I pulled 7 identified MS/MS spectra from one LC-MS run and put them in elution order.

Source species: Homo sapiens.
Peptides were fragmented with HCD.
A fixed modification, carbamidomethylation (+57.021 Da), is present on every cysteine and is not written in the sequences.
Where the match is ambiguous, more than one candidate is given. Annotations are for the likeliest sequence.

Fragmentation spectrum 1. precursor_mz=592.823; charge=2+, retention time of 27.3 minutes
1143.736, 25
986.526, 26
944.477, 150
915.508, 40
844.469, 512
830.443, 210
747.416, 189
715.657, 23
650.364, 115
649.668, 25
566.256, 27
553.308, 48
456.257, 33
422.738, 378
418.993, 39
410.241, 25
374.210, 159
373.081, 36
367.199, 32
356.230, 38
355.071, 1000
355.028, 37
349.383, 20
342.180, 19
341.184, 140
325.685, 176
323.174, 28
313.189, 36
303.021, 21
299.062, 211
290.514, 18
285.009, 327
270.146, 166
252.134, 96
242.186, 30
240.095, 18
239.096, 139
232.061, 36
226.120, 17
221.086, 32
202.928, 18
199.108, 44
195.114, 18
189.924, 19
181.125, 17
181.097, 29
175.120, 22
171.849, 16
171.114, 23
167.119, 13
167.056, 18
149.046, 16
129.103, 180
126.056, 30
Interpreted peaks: int. PP-CO at 167.119, a2+ at 171.114, y1+ at 175.120, b2-H2O+ at 181.097, int. PP at 195.114, b2+ at 199.108, b3-H2O+ at 252.134, b3+ at 270.146, a4+ at 313.189, b4-H2O+ at 323.174, y6++ at 325.685, b4+ at 341.184, y3-NH3+ at 342.180, y7++ at 374.210, y8++ at 422.738, y4+ at 456.257, y5+ at 553.308, y6+ at 650.364, y7+ at 747.416, y8+ at 844.469, y9+ at 915.508
Rank 1: PTAAPPPPPPSR
Certainty: very high
PTMs: none | From protein: Actin nucleation-promoting factor WASL (WASL, O00401) | Neutral mass: 1183.631 Da | Residues the ladder does not order: P1-T2, P9-S11

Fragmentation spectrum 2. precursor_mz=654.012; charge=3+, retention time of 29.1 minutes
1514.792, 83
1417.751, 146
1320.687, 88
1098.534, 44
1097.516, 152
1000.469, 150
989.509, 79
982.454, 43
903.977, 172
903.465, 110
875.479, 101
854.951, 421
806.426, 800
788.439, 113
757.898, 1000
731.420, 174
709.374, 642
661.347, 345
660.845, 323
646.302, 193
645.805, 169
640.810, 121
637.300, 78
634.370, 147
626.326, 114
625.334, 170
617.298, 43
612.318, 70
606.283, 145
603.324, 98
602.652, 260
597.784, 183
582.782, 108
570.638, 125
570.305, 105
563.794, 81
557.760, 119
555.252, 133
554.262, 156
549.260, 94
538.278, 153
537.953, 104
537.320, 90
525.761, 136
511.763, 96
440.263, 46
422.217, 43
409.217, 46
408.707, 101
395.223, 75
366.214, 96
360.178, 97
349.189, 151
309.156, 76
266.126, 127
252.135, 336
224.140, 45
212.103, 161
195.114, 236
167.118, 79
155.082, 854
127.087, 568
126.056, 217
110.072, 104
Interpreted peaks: imm. H at 110.072, a2+ at 127.087, b2+ at 155.082, int. PP-CO at 167.118, int. PP at 195.114, a3+ at 224.140, b3+ at 252.135, b4+ at 349.189, y7++ at 366.214, y4+ at 440.263, y5+ at 537.320, y11++ at 563.794, y17+++ at 570.305, y17+++ 13C at 570.638, y18+++ at 602.652, y12++ at 612.318, y6+ at 634.370, y13++ at 660.845, y13++ 13C at 661.347, y14++ at 709.374, y7+ at 731.420, y15++ at 757.898, y8+ at 788.439, y16++ at 806.426, y17++ at 854.951, y9+ at 875.479, y10+ at 989.509, y13+ at 1320.687, y14+ at 1417.751, y15+ at 1514.792
Rank 1: GPPPPPPPPHNSGPPPPPAR
Certainty: very high
PTMs: none | From protein: Actin nucleation-promoting factor WASL (WASL, O00401) | Neutral mass: 1959.014 Da | Residues the ladder does not order: G1-P2, P17-R20

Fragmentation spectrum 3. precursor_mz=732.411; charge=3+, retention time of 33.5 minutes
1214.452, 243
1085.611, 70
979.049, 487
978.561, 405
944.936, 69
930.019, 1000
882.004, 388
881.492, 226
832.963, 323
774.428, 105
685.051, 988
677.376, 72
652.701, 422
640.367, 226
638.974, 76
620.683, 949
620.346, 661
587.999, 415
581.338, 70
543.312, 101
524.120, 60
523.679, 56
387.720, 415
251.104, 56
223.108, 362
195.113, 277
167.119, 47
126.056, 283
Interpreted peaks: y7++ at 387.720, y19+++ at 652.701, y6+ at 677.376, y20+++ at 685.051, y7+ at 774.428, y16++ at 832.963, y17++ at 881.492, y18++ at 930.019
Rank 1: AAPPPPPPSRPSVAVPPPPPNR
Certainty: high
PTMs: none | From protein: Actin nucleation-promoting factor WASL (WASL, O00401) | Neutral mass: 2194.211 Da | Residues the ladder does not order: P7-V15, P17-R22

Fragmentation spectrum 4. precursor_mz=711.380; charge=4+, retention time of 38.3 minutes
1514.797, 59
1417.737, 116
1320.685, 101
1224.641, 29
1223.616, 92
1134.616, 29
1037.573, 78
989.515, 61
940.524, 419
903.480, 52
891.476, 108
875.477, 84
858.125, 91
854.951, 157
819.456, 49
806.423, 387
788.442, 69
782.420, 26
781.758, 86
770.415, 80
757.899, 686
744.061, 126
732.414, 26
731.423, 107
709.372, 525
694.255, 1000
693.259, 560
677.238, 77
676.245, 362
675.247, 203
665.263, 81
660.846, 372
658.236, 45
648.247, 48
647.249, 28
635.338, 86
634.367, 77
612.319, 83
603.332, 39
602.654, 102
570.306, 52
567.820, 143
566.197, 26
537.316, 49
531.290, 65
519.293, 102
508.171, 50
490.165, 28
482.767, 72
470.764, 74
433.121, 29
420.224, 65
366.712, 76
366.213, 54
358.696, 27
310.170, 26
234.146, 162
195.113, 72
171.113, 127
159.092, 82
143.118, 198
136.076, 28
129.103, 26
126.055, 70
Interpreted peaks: b2+ at 195.113, y7++ at 366.213, y5+ at 537.316, y17+++ at 570.306, y18+++ at 602.654, y12++ at 612.319, y6+ at 634.367, y13++ at 660.846, y14++ at 709.372, y7+ at 731.423, y15++ at 757.899, y8+ at 788.442, y16++ at 806.423, y17++ at 854.951, y9+ at 875.477, y18++ at 903.480, y10+ at 989.515, b12+ at 1134.616, y12+ at 1223.616, y13+ at 1320.685, y14+ at 1417.737, y15+ at 1514.797
Rank 1: PPPPPPSRGGPPPPPPPPHNSGPPPPPAR
Certainty: very high
PTMs: none | From protein: Actin nucleation-promoting factor WASL (WASL, O00401) | Neutral mass: 2841.491 Da | Residues the ladder does not order: P3-P11, P18-H19, P25-R29

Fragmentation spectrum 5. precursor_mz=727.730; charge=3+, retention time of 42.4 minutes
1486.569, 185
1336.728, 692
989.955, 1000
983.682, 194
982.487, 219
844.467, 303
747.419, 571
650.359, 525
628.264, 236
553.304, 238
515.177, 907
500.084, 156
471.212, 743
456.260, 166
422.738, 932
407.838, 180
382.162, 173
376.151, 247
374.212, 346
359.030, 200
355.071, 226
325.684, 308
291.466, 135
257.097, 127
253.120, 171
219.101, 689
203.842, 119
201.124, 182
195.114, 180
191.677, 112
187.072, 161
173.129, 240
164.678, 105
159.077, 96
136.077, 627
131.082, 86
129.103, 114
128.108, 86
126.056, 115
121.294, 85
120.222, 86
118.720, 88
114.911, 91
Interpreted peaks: y6++ at 325.684, y7++ at 374.212, y8++ at 422.738, y4+ at 456.260, y5+ at 553.304, y6+ at 650.359, y7+ at 747.419, y8+ at 844.467
Rank 1: (ac)-EAVKNELRRQAPPPPPPSR
Certainty: high
PTMs: acetylation on the N-terminus | From protein: Actin nucleation-promoting factor WASL (WASL, O00401) | Neutral mass: 2180.168 Da | Residues the ladder does not order: E1-A11, P16-R19

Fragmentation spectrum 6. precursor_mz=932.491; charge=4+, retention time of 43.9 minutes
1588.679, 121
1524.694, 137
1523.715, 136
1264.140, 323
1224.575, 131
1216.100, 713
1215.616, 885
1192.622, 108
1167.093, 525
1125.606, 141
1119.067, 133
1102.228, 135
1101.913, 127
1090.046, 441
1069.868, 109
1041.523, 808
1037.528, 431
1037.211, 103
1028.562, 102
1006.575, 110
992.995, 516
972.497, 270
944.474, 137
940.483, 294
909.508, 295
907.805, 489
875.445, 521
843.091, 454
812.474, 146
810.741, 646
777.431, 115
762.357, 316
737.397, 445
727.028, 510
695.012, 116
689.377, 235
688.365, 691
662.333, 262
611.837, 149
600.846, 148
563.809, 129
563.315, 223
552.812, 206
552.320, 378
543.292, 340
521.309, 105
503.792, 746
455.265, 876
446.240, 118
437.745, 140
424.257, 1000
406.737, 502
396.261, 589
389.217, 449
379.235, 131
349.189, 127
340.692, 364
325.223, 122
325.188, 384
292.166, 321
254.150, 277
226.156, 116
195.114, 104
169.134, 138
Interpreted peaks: y4++ at 195.114, a3+ at 226.156, b3+ at 254.150, int. PPP at 292.166, int. QVP at 325.188, int. PPPG at 349.189, y4+ at 389.217, a5+ at 396.261, b5+ at 424.257, int. PPPPG at 446.240, b6+ at 521.309, int. PPPPPG at 543.292, y20+++ at 662.333, y7+ at 688.365, y22+++ at 727.028, y15++ at 762.357, y25+++ at 810.741, b9+ at 812.474, y26+++ at 843.091, y27+++ at 875.445, y28+++ at 907.805, b10+ at 909.508, y19++ at 944.474, y30+++ at 972.497, y20++ at 992.995, b11+ at 1006.575, y32+++ at 1037.211, y21++ at 1041.523, y22++ at 1090.046, y34+++ at 1101.913, y24++ at 1167.093, y25++ at 1215.616, y26++ at 1264.140, y15+ at 1523.715
Rank 1: VGPVAPPPPPPPPPPPGPPPPPGLPSDGDHQVPTTAGNK
Certainty: very high
PTMs: none | From protein: Actin nucleation-promoting factor WASL (WASL, O00401) | Neutral mass: 3725.935 Da | Residues the ladder does not order: V1-P3, V4-A5, P16-G17, P21-L24, P25-V32, P33-T35, A36-K39

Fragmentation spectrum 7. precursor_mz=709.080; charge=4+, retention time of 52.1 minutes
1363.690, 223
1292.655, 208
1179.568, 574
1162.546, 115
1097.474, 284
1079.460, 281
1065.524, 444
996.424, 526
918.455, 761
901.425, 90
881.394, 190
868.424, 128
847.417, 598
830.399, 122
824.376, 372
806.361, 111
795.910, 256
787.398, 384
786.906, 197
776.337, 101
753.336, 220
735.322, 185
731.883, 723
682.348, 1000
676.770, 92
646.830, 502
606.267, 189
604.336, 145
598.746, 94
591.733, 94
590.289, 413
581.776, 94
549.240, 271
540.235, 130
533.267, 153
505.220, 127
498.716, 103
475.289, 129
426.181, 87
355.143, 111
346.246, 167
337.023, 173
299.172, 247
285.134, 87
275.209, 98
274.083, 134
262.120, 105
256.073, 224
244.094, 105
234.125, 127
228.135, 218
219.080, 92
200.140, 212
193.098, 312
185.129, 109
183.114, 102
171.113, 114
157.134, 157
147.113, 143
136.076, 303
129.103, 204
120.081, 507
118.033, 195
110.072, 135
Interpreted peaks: imm. H at 110.072, imm. F at 120.081, y1-H2O+ at 129.103, imm. Y at 136.076, y1+ at 147.113, int. AL-CO at 157.134, int. VA at 171.113, int. AL at 185.129, int. AK at 200.140, int. QV at 228.135, int. NF-CO at 234.125, int. NE at 244.094, int. NF at 262.120, y2+ at 275.209, int. FH at 285.134, int. QVA at 299.172, y3+ at 346.246, y4+ at 475.289, y9++ at 533.267, y10-NH3++ at 581.776, y10++ at 590.289, y5+ at 604.336, y11++ at 646.830, y12++ at 682.348, y13++ at 731.883, y14-H2O++ at 786.906, y14-NH3++ at 787.398, y14++ at 795.910, y7-NH3+ at 830.399, y7+ at 847.417, y8-NH3+ at 901.425, y8+ at 918.455, y9+ at 1065.524, y10-NH3+ at 1162.546, y10+ at 1179.568, y11+ at 1292.655, y12+ at 1363.690
Rank 1: (carb)-YFHTFAGDTCQVALNFANEEEAKK
Certainty: very high
PTMs: carbamylation on the N-terminus | From protein: Actin nucleation-promoting factor WASL (WASL, O00401) | Neutral mass: 2832.291 Da | Residues the ladder does not order: Y1-C10, N18-E19